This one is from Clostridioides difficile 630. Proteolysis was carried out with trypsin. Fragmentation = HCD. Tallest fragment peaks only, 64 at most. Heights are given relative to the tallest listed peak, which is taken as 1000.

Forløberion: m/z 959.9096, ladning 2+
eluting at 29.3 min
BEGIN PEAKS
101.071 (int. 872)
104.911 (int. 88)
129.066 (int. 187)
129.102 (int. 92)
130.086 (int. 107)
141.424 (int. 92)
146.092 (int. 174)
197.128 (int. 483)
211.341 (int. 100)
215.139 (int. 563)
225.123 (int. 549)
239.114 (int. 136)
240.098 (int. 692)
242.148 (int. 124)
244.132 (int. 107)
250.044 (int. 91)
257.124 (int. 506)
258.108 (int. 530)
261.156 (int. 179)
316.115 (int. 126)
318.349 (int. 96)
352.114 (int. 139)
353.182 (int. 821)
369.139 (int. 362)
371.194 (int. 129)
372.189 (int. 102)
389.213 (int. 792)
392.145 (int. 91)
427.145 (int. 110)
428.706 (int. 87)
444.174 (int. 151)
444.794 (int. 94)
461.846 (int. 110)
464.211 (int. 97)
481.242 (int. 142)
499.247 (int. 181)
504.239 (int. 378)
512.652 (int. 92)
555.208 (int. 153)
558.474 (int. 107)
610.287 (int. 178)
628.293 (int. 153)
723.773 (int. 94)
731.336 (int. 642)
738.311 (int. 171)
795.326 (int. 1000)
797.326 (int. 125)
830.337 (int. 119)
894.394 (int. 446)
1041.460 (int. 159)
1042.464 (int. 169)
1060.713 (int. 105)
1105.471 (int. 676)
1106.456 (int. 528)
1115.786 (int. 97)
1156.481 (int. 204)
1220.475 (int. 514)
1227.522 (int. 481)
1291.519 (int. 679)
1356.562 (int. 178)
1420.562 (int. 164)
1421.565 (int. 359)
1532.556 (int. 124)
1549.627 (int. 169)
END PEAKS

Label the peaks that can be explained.
261.156 -> y2+ | 389.213 -> y4+ | 504.239 -> y5+ | 738.311 -> y7+ | 795.326 -> y8+ | 1105.471 -> y10+ | 1220.475 -> y11+ | 1291.519 -> y12+ | 1420.562 -> y13+ | 371.194 -> b3+ | 499.247 -> b4+ | 628.293 -> b5+ | 129.102 -> y1-H2O+ | 130.086 -> y1-NH3+ | 244.132 -> y2-NH3+ | 372.189 -> y4-NH3+ | 894.394 -> y9-CH4SO+ | 1041.460 -> y10-CH4SO+ | 1156.481 -> y11-CH4SO+ | 1227.522 -> y12-CH4SO+ | 1356.562 -> y13-CH4SO+ | 830.337 -> y15-NH3++ | 225.123 -> b2-H2O+ | 353.182 -> b3-H2O+ | 481.242 -> b4-H2O+ | 610.287 -> b5-H2O+ | 797.326 -> b7-NH3+ | 215.139 -> a2+ | 129.066 -> internal GA | 240.098 -> internal QE-H2O | 242.148 -> internal LQ | 257.124 -> internal QQ | 258.108 -> internal QE | 316.115 -> internal EAD | 444.174 -> internal QEAD | 101.071 -> Q immonium | 1042.464 -> y10-CH4SO+ isotope

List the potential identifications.
ELQQEADFYGSM(ox)DGANK (0.99)